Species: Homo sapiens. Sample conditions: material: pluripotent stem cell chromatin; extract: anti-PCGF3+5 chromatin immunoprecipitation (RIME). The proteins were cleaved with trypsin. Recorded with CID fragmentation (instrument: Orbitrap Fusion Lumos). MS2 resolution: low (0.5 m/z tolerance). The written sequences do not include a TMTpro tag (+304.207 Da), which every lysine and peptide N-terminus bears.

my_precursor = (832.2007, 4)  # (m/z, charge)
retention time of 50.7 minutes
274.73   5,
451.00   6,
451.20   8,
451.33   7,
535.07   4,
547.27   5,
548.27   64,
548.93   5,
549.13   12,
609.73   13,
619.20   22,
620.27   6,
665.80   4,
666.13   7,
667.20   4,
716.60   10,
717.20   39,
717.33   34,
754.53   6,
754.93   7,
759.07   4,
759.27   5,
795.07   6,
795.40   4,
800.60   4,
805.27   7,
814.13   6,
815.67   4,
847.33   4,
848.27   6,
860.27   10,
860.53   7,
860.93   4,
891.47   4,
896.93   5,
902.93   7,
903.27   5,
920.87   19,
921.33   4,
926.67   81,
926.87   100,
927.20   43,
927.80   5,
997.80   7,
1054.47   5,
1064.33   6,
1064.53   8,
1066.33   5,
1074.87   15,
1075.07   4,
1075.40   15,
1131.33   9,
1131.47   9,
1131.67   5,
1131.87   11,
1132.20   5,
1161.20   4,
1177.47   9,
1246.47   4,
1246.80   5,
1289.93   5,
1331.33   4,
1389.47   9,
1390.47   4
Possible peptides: {"DDPSQSANVLGEAQKLN(deam)DSQAPK": 0.70, "DDPSQSANVLGEAQKLNDSQ(deam)APK": 0.20}
From protein: Immunoglobulin G-binding protein A (spa, P38507)
Position in protein: 70-92
Measured neutral mass: 3324.774 Da
Labelled peaks, taking the likeliest candidate: 451.20: y1 +K | 548.27: y2 +P | 274.73: y2^2 | 619.20: y3 +A | 1064.53: y7 | 1177.47: y8 +L | 1054.47: y14^2 | 1161.20: y16^2 +NV | 535.07: b2 +DD | 847.33: b5 +PSQ | 609.73: b9^2 | 759.27: b12^2 +LGE | 1074.87: b15^2 +AQK | 1131.87: b16^2 +L | 1246.80: b18^2 +N(deam)D | 1389.47: b21^2 +SQA | 620.27: y3 13C